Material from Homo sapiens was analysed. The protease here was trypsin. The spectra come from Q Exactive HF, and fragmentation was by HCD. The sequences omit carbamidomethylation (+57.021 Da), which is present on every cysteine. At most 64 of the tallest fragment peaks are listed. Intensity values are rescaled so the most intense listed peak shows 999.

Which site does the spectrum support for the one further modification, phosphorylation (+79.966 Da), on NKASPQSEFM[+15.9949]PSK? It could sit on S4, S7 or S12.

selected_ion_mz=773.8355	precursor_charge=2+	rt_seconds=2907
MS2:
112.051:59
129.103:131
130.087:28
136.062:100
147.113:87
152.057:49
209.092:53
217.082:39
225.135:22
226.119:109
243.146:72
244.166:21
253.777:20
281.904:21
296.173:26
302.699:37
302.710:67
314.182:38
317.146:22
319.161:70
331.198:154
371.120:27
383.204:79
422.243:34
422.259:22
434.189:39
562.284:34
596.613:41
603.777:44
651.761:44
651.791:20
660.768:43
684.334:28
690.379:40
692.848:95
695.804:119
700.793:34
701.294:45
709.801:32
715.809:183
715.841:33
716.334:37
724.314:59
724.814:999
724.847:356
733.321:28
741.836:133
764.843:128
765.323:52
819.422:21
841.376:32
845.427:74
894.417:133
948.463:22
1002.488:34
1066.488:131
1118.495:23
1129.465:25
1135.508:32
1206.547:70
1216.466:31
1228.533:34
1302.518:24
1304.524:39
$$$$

There is a fit between y7 at 841.376 and y9 at 1066.488 and S4, and none between y7 at 841.376 and y9 at 1066.488 and S7. Ion evidence (y3 at 331.198, y7 at 841.376 and y9 at 1066.488) fits S4, not S12. The site is S4, that is, NKAS[+79.9663]PQSEFM[+15.9949]PSK.

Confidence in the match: almost certain
Peak assignments:
  147.11 y1
  331.20 y3
  841.38 y7
  1066.49 y9
  1304.52 y11
  243.15 b2
  314.18 b3
  1216.47 b10
  129.10 y1-18
  130.09 y1-17
  1002.49 y9-64
  1135.51 y10-98
  1206.55 y11-98
  603.78 y11-98(2+)
  225.14 b2-18
  226.12 b2-17
  296.17 b3-18
  383.20 b4-98
  1118.50 b10-98
  651.79 b12-98(2+)
  724.85 parent-98(2+)
  741.84 parent-64(2+)
  765.32 parent-17(2+)